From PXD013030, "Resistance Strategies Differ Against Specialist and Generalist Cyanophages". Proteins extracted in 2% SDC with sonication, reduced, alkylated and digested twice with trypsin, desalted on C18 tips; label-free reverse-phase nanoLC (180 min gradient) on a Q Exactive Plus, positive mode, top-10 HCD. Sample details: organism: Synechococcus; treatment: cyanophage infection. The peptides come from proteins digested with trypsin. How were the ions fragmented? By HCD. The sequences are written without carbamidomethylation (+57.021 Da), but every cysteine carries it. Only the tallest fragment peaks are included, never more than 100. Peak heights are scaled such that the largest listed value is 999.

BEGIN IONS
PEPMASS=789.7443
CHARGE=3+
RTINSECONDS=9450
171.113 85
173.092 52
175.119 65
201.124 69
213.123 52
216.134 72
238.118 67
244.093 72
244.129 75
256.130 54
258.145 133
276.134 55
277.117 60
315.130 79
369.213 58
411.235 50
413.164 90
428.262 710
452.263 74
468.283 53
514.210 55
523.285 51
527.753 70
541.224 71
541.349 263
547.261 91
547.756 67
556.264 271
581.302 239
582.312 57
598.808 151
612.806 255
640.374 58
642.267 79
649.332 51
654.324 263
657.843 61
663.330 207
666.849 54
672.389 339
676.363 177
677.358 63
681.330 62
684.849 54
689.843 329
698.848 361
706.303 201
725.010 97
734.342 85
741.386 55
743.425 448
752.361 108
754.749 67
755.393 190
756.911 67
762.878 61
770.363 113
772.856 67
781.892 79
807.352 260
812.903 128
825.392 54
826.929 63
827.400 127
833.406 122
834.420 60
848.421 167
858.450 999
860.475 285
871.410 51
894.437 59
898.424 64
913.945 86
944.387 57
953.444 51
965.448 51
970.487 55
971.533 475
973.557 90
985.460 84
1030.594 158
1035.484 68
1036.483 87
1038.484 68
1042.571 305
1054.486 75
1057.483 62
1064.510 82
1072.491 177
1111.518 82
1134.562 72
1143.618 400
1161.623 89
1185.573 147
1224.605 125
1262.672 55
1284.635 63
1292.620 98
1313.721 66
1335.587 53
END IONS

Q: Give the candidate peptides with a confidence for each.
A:
#1 KSVHEPM[Oxidation]QTGITAIDAMIPVGR	99%

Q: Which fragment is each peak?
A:
- 175.119: y1
- 428.262: y4
- 541.349: y5
- 672.389: y6
- 743.425: y7
- 858.450: y8
- 971.533: y9
- 1042.571: y10
- 1143.618: y11
- 1313.721: y13
- 216.134: b2
- 452.263: b4
- 581.302: b5
- 825.392: b7
- 953.444: b8
- 527.753: b9²⁺
- 1111.518: b10
- 556.264: b10²⁺
- 1224.605: b11
- 612.806: b11²⁺
- 663.330: b12²⁺
- 698.848: b13²⁺
- 755.393: b14²⁺
- 812.903: b15²⁺
- 848.421: b16²⁺
- 913.945: b17²⁺
- 970.487: b18²⁺
- 411.235: y4-NH3
- 1036.483: b9-H2O
- 547.261: b10-H2O²⁺
- 547.756: b10-NH3²⁺
- 654.324: b12-H2O²⁺
- 689.843: b13-H2O²⁺
- 171.113: internal GI
- 173.092: internal TA

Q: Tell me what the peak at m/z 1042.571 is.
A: Ion: y10. m/z: 1042.571. Corresponds to the last 10 residues (AIDAMIPVGR), charge 1+.

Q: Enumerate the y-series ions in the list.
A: y1, y4, y5, y6, y7, y8, y9, y10, y11 and y13.